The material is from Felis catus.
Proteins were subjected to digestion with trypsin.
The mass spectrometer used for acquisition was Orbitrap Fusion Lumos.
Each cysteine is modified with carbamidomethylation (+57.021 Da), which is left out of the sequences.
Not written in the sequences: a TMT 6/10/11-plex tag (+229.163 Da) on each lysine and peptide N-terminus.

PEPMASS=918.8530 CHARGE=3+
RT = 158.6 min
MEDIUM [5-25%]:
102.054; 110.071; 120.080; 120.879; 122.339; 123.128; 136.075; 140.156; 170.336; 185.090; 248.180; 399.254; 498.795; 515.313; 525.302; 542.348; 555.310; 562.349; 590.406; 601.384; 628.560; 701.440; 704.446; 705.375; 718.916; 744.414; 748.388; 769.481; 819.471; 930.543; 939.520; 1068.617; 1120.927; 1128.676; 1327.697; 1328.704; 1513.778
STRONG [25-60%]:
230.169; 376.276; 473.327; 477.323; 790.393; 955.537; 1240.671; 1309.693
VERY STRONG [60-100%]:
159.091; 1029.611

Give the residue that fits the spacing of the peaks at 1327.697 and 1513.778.
The step is 186.081; tryptophan (W) has residue mass 186.079 and matches it.

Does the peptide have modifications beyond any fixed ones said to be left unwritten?
None.

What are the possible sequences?
VVNLNGELGDSWIVPLDNLTK
Match probability: 99%

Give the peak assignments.
E immonium = 102.054 | W immonium = 159.091 | tag ion = 230.169 | y1 = 376.276 | y2 = 477.323 | y7^2 = 515.313 | b3 = 542.348 | y3 = 590.406 | y4 = 704.446 | b5 = 769.481 | y5 = 819.471 | b7 = 955.537 | y7 = 1029.611 | b8 = 1068.617 | y8 = 1128.676 | b10 = 1240.671 | b11-H2O = 1309.693 | b11 = 1327.697 | b11 iso1 = 1328.704 | b12 = 1513.778